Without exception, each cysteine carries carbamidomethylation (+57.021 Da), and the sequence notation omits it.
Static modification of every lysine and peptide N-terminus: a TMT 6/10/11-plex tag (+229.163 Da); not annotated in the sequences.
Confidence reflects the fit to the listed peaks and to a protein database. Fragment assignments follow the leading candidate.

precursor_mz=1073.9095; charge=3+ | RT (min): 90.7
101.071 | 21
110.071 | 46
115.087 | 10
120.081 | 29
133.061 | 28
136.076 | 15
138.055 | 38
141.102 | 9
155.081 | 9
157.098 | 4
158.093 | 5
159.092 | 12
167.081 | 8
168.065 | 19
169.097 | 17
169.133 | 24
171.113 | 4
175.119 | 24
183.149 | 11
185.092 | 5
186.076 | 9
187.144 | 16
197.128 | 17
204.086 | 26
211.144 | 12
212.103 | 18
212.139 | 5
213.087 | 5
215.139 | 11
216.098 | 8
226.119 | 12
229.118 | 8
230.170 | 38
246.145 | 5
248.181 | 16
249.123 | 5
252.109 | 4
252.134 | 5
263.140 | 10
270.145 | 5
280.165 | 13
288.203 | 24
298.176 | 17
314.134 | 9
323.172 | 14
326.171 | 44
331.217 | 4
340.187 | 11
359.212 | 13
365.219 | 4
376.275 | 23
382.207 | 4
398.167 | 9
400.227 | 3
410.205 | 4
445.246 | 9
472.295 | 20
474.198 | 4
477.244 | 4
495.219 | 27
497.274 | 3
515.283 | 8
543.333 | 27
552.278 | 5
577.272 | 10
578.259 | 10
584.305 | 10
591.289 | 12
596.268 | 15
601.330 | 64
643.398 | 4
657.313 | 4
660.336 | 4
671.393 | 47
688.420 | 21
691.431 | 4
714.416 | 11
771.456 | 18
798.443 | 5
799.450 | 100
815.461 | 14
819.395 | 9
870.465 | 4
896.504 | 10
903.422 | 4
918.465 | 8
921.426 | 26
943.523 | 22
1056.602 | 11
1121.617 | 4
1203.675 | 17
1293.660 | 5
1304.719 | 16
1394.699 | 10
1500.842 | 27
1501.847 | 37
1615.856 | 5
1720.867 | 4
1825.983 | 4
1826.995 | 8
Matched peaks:
m/z 101.071: Imm-Q
m/z 120.081: Imm-F
m/z 158.093: y1-NH3
m/z 175.119: y1
m/z 230.170: tag ion
m/z 280.165: internal-PVT-H2O
m/z 288.203: y2
m/z 298.176: internal-PVT
m/z 314.134: internal-DTP
m/z 323.172: internal-QPP
m/z 326.171: internal-PLD
m/z 331.217: a1
m/z 359.212: b1
m/z 398.167: internal-PQGD
m/z 445.246: internal-PVTF
m/z 472.295: b2
m/z 495.219: internal-PPQGD
m/z 543.333: b3
m/z 584.305: y5-NH3
m/z 596.268: internal-PPQGDT
m/z 601.330: y5
m/z 643.398: a4
m/z 671.393: b4
m/z 714.416: y6
m/z 771.456: a5
m/z 799.450: b5
m/z 815.461: y7
m/z 896.504: b6
m/z 943.523: y8
m/z 1056.602: y9
m/z 1121.617: b8
m/z 1203.675: y10
m/z 1293.660: b10
m/z 1304.719: y11
m/z 1394.699: b11
m/z 1500.842: y13
m/z 1501.847: y13 iso1
m/z 1615.856: y14
Interpretation: ELAQQPPQGDTPLDPVTFIQTLPSELR - almost certain
Modifications: only the fixed ones | Precursor error: +1.3 ppm | Explained intensity: 54% | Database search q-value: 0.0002 | Protein match: E3 ubiquitin-protein ligase HUWE1 (HUWE1, I3K1Y5) | Location: 3145-3171 | Observed mass: 3218.707 Da | Residues whose order the peaks leave open: P7-Q8, G9-D10, P12-L13, P15-V16, P23-E25

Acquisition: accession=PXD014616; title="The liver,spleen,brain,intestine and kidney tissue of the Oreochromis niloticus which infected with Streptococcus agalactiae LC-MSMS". Taxon: Oreochromis niloticus niloticus. The sample: fraction: 10. Digestion protease: trypsin. Instrument: Q Exactive; fragmentation: HCD.